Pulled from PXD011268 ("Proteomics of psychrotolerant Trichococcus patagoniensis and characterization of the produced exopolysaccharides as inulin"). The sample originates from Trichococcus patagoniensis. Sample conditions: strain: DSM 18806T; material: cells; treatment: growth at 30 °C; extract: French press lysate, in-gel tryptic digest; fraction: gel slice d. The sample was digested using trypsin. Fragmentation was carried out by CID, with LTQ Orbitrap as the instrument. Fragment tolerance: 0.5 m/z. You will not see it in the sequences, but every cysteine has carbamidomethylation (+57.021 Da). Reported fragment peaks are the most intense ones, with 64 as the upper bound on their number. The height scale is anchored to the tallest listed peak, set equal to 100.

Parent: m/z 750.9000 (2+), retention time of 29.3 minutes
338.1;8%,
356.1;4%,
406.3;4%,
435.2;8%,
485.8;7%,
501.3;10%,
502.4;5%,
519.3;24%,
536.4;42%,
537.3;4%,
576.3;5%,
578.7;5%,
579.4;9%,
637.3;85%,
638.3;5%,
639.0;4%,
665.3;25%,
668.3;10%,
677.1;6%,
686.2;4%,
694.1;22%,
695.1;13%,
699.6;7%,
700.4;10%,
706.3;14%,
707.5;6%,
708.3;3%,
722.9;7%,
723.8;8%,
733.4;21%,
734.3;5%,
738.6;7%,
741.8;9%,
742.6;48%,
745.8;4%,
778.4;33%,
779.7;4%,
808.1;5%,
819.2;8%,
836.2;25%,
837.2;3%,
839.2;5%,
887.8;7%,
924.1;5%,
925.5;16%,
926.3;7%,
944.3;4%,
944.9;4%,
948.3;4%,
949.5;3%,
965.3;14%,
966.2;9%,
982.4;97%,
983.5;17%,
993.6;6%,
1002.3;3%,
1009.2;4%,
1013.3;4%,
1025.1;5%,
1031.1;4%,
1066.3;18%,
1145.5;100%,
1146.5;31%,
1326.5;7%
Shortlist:
1. INKYGFIETPYR	0.99
Mods: none
Theoretical neutral mass: 1499.7773 Da
Explained intensity: 64%
Bond coverage: 9 of 11
Protein: DNA-directed RNA polymerase subunit beta (rpoB, A0A2T5IJE2)
Observed mass: 1499.785 Da
Stretches of unproven order: I1-N2, P10-Y11
What each peak is:
  435.2 y3
  536.4 y4
  665.3 y5
  778.4 y6
  925.5 y7
  982.4 y8
  1145.5 y9
  637.3 y10²⁺
  356.1 b3
  519.3 b4
  576.3 b5
  965.3 b8
  1066.3 b9
  1326.5 b11
  501.3 b4-H2O
  706.3 b6-NH3
  948.3 b8-NH3
  741.8 precursor-H2O²⁺
  537.3 y4 isotope
  926.3 y7 isotope
  966.2 b8 isotope
  983.5 y8 isotope
  1146.5 y9 isotope